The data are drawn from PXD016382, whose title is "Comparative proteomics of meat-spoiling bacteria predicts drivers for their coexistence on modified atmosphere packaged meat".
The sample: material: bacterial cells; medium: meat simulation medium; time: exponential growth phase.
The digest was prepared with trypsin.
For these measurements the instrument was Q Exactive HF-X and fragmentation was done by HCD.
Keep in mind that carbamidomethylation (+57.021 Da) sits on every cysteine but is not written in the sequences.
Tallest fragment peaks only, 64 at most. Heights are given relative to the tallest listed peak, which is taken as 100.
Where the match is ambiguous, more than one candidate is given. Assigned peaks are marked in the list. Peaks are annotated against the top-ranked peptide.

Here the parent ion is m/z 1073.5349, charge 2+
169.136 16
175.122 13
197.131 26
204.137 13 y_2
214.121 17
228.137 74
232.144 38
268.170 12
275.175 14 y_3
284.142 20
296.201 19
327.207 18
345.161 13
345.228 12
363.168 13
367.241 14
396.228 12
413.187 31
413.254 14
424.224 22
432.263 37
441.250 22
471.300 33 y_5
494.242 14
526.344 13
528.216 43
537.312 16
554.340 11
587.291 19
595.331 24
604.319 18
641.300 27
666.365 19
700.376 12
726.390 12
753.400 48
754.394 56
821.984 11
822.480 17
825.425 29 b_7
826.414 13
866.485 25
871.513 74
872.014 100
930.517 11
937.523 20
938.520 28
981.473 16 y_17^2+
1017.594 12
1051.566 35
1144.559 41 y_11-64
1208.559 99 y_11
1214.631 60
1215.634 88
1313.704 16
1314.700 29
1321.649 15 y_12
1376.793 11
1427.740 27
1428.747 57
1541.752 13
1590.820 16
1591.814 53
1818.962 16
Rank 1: ALPWEDLLPM[Oxidation]DACFPVAGK
ID confidence: 90%
Modified residues: oxidation on M10 | Error: +12.9 ppm | Cleavages seen: 6 of 18 | Order taken from the database: A1-L2, P3-L7, P9-F14, P15-V16, G18-K19
Likely interfering peptide: INVGGLYNVYNALSAYSIGR, 2+, precursor 1072.58. Ions: y_1 175.122, b_2 228.137, y_2 232.144, b_3 327.207, y_3 345.228, y_4 432.263, b_5 441.250, b_6 554.340, y_5 595.331, y_6 666.365, y_7 753.400, y_8 866.485, b_9 930.517, y_9 937.523, y_10 1051.566, y_11 1214.631, y_12 1313.704, y_13 1427.740, y_14 1590.820